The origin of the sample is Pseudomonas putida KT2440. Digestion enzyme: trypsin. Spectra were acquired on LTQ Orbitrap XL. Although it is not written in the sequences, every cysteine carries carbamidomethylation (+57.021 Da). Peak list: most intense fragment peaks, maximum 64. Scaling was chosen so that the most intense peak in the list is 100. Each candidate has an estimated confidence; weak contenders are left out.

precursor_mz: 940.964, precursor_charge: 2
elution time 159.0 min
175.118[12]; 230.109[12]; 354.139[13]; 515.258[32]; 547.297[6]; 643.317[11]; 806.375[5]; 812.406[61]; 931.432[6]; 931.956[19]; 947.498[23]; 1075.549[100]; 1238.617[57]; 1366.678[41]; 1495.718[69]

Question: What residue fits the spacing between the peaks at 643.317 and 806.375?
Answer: The gap amounts to 163.058; the matching residue is tyrosine (Y) at residue mass 163.063.

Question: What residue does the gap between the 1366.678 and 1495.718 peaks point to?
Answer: Gap 129.040: glutamate (E), residue mass 129.043.

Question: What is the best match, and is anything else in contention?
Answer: AWKEQYGAATVESWVR
Reliability: good
Could also be: AWKEQYGAGTVESWLR (speculative)

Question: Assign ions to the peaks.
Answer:
175.118: y1
515.258: b4
547.297: y4
643.317: b5
806.375: b6
812.406: y14^2+
931.956: precursor-H2O^2+
947.498: y8
1075.549: y10
1238.617: y11
1366.678: y12
1495.718: y13

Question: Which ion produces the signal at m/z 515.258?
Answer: The peak at m/z 515.258 is assigned to b4, which represents the first 4 residues (AWKE), charge 1+.

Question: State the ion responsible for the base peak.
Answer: The annotation at m/z 1075.549 is y10, which stands for the last 10 residues (GAATVESWVR), charge 1+.

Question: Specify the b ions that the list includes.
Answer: b4, b5 and b6.

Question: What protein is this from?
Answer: H-NS family protein MvaT (PP_3765, Q88GF9), residues 104 to 119.